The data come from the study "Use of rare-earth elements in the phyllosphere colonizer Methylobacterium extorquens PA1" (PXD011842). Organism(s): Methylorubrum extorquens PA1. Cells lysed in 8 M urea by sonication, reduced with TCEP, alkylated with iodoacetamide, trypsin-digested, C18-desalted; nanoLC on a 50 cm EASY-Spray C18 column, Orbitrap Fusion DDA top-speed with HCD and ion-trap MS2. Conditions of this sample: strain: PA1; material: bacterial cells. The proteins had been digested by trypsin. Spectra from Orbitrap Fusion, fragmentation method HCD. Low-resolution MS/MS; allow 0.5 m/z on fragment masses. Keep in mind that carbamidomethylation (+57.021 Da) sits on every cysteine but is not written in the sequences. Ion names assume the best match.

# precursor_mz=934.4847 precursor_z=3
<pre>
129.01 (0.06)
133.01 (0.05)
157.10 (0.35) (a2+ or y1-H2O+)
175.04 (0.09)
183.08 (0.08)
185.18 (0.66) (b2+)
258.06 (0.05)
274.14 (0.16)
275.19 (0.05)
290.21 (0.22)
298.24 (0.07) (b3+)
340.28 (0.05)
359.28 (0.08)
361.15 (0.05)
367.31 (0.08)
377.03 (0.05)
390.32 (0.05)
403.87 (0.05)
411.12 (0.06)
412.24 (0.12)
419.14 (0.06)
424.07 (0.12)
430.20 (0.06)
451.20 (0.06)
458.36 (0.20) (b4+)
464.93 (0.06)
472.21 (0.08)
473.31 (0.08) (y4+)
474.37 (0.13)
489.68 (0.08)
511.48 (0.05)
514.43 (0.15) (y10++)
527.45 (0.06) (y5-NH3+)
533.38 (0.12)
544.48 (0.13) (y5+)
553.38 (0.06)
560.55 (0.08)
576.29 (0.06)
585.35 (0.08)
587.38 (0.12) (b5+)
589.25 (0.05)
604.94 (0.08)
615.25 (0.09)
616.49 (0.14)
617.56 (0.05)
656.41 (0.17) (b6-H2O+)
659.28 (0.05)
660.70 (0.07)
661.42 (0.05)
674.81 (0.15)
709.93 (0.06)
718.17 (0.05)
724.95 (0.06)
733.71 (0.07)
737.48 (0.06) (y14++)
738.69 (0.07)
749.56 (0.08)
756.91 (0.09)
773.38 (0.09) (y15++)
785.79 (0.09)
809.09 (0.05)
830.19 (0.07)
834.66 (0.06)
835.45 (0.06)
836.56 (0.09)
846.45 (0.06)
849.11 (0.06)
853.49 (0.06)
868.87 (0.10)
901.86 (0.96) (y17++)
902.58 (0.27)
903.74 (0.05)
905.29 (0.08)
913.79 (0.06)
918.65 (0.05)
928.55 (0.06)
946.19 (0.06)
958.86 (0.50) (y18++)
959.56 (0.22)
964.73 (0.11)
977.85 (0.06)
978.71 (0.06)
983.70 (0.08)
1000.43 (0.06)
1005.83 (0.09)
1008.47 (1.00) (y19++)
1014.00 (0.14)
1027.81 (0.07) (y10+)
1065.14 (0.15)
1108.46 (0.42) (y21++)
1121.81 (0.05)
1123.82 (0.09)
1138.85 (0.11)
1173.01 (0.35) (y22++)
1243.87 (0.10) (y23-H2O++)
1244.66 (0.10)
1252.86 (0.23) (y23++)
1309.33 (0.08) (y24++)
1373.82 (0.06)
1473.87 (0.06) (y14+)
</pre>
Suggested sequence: AIICESIVNPCATVMDIEGIAAVAKR
Estimated confidence: 99%
Chemical formula: C119H205N33O38S3; Theoretical neutral mass: 2800.4285 Da; Error: +1.3 ppm; Matched intensity: 48%; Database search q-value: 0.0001